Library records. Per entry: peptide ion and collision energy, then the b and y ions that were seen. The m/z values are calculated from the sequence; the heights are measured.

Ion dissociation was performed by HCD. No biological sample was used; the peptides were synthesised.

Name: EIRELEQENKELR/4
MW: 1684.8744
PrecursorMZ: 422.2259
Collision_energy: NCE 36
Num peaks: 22
175.119 49 y1
273.174 6 y4^2
288.203 100 y2
321.184 1 b5^2
330.195 14 y5^2
385.706 18 b6^2
394.717 2 y6^2
399.235 27 b3
417.246 63 y3
449.735 30 b7^2
458.746 2 y7^2
481.923 1 y11^3
514.256 23 b8^2
523.267 2 y8^2
528.278 12 b4
545.341 32 y4
641.362 7 b5
659.383 33 y5
770.404 7 b6
788.426 22 y6
898.463 1 b7
916.485 3 y7

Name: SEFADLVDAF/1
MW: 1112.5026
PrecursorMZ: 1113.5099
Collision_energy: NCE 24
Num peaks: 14
217.082 2 b2
352.150 3 y3
364.150 9 b3
435.187 10 b4
451.219 2 y4
550.214 33 b5
564.303 8 y5
663.298 90 b6
679.330 7 y6
750.367 4 y7
762.367 100 b7
877.394 49 b8
897.435 8 y8
948.431 79 b9

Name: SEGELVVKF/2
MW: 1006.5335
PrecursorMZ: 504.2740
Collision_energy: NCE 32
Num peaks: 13
166.086 34 y1
217.082 78 b2
274.103 18 b3
294.181 84 y2
393.250 37 y3
403.146 13 b4
492.318 17 y4
516.230 6 b5
605.402 24 y5
615.298 8 b6
734.445 5 y6
791.466 100 y7
920.509 5 y8

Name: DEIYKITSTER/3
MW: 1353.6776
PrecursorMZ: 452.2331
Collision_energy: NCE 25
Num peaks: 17
175.119 3 y1
245.077 50 b2
297.148 4 y5^2
304.162 3 y2
358.161 7 b3
417.738 30 y7^2
492.241 27 y4
499.269 73 y8^2
521.224 3 b4
555.811 100 y9^2
593.289 38 y5
620.333 4 y10^2
649.319 2 b5
706.373 39 y6
762.403 4 b6
834.468 12 y7
997.531 3 y8

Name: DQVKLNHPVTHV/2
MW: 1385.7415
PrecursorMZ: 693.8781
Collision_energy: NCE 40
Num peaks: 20
118.086 1 y1
244.093 100 b2
255.145 57 y2
343.161 12 b3
356.193 26 y3
418.225 4 b7^2
455.261 5 y4
516.285 2 b9^2
522.801 2 y9^2
552.314 33 y5
584.340 7 b5
635.339 1 b11^2
689.373 6 y6
698.383 4 b6
803.416 5 y7
835.442 15 b7
916.500 6 y8
1031.563 1 b9
1044.595 5 y9
1143.663 2 y10

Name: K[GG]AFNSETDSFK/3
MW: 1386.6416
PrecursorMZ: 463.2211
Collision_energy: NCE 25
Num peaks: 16
147.113 13 y1
288.150 5 b4^2
294.181 8 y2
299.148 8 y5^2
314.182 18 b2
381.213 18 y3
407.185 5 y7^2
461.251 20 b3
496.240 28 y4
575.294 24 b4
597.288 100 y5
662.326 28 b5
726.330 14 y6
791.368 7 b6
813.362 14 y7
927.405 6 y8

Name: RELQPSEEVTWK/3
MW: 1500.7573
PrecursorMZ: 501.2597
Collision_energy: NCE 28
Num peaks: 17
147.113 13 y1
264.150 9 b4^2
286.151 10 b2
333.192 13 y2
356.193 2 b6^2
399.235 39 b3
434.240 19 y3
488.243 38 y8^2
527.294 100 b4
533.308 16 y4
662.351 21 y5
711.378 5 b6
791.393 32 y6
840.421 5 b7
878.425 22 y7
969.464 4 b8
975.478 38 y8

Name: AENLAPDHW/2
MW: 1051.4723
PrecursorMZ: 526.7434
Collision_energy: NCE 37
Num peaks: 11
201.087 79 b2
205.097 13 y1
277.622 3 y4^2
315.130 52 b3
342.156 95 y2
428.214 5 b4
457.183 18 y3
554.236 100 y4
625.273 62 y5
738.357 10 y6
852.400 14 y7

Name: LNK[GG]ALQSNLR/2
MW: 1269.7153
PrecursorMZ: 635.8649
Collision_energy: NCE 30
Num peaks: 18
175.119 9 y1
228.134 9 b2
288.203 4 y2
402.246 6 y3
470.272 28 b3
489.278 35 y4
522.301 40 y8^2
541.309 14 b4
579.323 30 y9^2
617.337 53 y5
654.393 8 b5
730.421 73 y6
782.452 4 b6
801.458 100 y7
869.484 1 b7
1043.596 25 y8
1096.611 1 b9
1157.639 4 y9